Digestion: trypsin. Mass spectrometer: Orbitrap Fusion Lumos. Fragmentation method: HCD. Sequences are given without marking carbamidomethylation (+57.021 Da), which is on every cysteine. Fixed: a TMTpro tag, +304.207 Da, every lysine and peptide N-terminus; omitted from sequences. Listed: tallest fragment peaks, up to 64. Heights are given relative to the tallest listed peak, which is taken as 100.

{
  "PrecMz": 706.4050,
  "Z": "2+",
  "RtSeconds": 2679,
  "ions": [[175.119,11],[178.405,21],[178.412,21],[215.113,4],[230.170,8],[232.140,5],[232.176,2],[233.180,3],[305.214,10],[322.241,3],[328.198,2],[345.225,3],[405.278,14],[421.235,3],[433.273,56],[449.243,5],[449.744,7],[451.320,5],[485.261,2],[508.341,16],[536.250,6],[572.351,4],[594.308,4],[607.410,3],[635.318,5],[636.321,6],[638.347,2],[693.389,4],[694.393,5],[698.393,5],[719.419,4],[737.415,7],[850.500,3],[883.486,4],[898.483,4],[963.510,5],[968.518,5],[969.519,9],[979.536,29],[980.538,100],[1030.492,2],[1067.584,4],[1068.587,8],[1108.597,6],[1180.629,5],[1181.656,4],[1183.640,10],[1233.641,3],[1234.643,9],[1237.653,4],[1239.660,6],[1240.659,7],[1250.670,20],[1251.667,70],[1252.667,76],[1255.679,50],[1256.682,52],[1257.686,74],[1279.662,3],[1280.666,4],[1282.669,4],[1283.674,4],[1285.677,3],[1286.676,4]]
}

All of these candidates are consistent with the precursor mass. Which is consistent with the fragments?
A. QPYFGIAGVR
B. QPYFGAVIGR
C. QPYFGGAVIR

Answer: B
The b and y ions that match come to 6 for A, 10 for B and 6 for C.

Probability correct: 99%
Peaks accounted for:
mz,ion
175.119,y1
215.113,y2-NH3
232.140,y2
305.214,whole tag
328.198,y3-NH3
345.225,y3
405.278,a1
433.273,b1
572.351,y6
693.389,b3
719.419,y7
968.518,b6
979.536,y9
1067.584,b7